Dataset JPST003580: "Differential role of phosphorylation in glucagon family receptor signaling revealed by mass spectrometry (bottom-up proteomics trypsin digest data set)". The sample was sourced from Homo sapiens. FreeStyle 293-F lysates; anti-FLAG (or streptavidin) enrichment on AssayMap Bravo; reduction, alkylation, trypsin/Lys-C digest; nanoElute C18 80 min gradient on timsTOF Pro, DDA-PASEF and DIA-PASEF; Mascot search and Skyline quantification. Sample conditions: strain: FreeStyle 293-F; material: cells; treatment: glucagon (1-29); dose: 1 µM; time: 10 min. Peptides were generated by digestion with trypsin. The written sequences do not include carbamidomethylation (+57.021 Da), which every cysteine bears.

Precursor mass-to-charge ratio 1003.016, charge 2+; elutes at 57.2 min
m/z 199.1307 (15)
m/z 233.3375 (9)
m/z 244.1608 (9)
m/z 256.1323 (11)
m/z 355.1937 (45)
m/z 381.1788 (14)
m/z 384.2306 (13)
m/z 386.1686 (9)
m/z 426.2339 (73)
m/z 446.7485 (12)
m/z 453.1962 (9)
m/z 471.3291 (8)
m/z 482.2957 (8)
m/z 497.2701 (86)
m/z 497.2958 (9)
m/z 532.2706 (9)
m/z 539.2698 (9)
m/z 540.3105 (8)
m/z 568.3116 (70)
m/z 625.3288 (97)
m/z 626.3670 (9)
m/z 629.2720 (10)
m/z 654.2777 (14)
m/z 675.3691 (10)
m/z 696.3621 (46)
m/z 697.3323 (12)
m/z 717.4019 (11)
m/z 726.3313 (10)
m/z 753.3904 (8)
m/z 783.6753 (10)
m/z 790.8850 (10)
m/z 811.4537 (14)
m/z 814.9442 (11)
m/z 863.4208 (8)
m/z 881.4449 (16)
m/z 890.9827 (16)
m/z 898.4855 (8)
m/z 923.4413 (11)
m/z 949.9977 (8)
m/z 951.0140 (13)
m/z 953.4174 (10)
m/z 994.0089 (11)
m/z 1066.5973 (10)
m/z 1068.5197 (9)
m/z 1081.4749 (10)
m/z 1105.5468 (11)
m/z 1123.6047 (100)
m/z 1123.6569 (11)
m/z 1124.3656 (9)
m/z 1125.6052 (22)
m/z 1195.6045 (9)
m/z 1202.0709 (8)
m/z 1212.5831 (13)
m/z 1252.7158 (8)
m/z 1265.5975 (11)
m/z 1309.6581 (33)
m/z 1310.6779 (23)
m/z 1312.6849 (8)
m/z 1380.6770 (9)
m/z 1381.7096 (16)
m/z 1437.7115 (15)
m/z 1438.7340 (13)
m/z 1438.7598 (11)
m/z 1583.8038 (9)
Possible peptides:
1. [+42.0106]-AAAVAAAGAGEPQSPDELLPK, probability 0.99
Molecular formula: C87H141N23O31 | Calculated mass: 2004.0164 Da | Share of listed intensity explained: 57% | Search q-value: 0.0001 | From protein: Mitochondrial import receptor subunit TOM22 homolog (TOMM22, Q9NS69) | Protein positions: 2-22 | Observed mass: 2004.017 Da | Order not fixed by the main ion series: A1-A3, P12-Q13, P15-L19, P20-K21
Identified fragments:
m/z 199.1307 (15) <?>
m/z 233.3375 (9) <?>
m/z 244.1608 (9) <y2>
m/z 256.1323 (11) <b3>
m/z 355.1937 (45) <b4>
m/z 381.1788 (14) <?>
m/z 384.2306 (13) <?>
m/z 386.1686 (9) <?>
m/z 426.2339 (73) <b5>
m/z 446.7485 (12) <?>
m/z 453.1962 (9) <?>
m/z 471.3291 (8) <?>
m/z 482.2957 (8) <?>
m/z 497.2701 (86) <b6>
m/z 497.2958 (9) <?>
m/z 532.2706 (9) <?>
m/z 539.2698 (9) <?>
m/z 540.3105 (8) <a7>
m/z 568.3116 (70) <b7>
m/z 625.3288 (97) <b8>
m/z 626.3670 (9) <?>
m/z 629.2720 (10) <?>
m/z 654.2777 (14) <?>
m/z 675.3691 (10) <?>
m/z 696.3621 (46) <b9>
m/z 697.3323 (12) <?>
m/z 717.4019 (11) <?>
m/z 726.3313 (10) <?>
m/z 753.3904 (8) <b10>
m/z 783.6753 (10) <?>
m/z 790.8850 (10) <?>
m/z 811.4537 (14) <y7>
m/z 814.9442 (11) <?>
m/z 863.4208 (8) <?>
m/z 881.4449 (16) <y8-NH3>
m/z 890.9827 (16) <?>
m/z 898.4855 (8) <y8>
m/z 923.4413 (11) <?>
m/z 949.9977 (8) <?>
m/z 951.0140 (13) <?>
m/z 953.4174 (10) <?>
m/z 994.0089 (11) <prec-H2O(2+)>
m/z 1066.5973 (10) <?>
m/z 1068.5197 (9) <?>
m/z 1081.4749 (10) <?>
m/z 1105.5468 (11) <?>
m/z 1123.6047 (100) <y10>
m/z 1123.6569 (11) <?>
m/z 1124.3656 (9) <?>
m/z 1125.6052 (22) <?>
m/z 1195.6045 (9) <?>
m/z 1202.0709 (8) <?>
m/z 1212.5831 (13) <?>
m/z 1252.7158 (8) <?>
m/z 1265.5975 (11) <?>
m/z 1309.6581 (33) <y12>
m/z 1310.6779 (23) <?>
m/z 1312.6849 (8) <?>
m/z 1380.6770 (9) <y13>
m/z 1381.7096 (16) <?>
m/z 1437.7115 (15) <y14>
m/z 1438.7340 (13) <?>
m/z 1438.7598 (11) <?>
m/z 1583.8038 (9) <?>